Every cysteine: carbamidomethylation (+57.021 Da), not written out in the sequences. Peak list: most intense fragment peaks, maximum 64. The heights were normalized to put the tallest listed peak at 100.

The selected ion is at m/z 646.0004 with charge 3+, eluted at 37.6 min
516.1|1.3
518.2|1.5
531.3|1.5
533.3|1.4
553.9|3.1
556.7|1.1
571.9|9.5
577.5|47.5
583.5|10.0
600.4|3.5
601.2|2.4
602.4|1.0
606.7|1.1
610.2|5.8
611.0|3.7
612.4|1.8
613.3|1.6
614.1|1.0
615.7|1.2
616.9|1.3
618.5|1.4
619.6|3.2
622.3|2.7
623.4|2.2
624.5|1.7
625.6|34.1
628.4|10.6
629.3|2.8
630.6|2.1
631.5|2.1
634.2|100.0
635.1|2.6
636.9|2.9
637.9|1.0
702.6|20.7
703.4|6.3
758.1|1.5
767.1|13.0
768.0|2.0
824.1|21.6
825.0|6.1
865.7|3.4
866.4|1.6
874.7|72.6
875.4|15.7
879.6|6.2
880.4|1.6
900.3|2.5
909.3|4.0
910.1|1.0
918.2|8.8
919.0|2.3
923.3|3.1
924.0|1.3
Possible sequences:
1) TSTNELALAIEEFGERR	99%
Modifications: none
Formula: C82H134N24O30
Intensity explained: 32%
From protein: UPF0603 protein Rv2345 (Rv2345, P9WFJ5)
Location: 233-249
Organism: Mycobacterium tuberculosis
Observed mass: 1934.979 Da
Order not fixed by the main ion series: L6-L8, A9-R17
Fragment assignments: 553.9 = y9++, 583.5 = y15+++, 702.6 = y12++, 767.1 = y13++, 824.1 = y14++, 874.7 = y15++, 918.2 = y16++

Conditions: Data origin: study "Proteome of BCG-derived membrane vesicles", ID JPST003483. Biological source: Mycobacterium tuberculosis variant bovis BCG. The sample: strain: BCG; material: membrane vesicles; extract: SDS-PAGE in-gel tryptic digest. For digestion, trypsin was used. Data acquired on LTQ Orbitrap Velos Pro. Fragment tolerance: 0.5 m/z.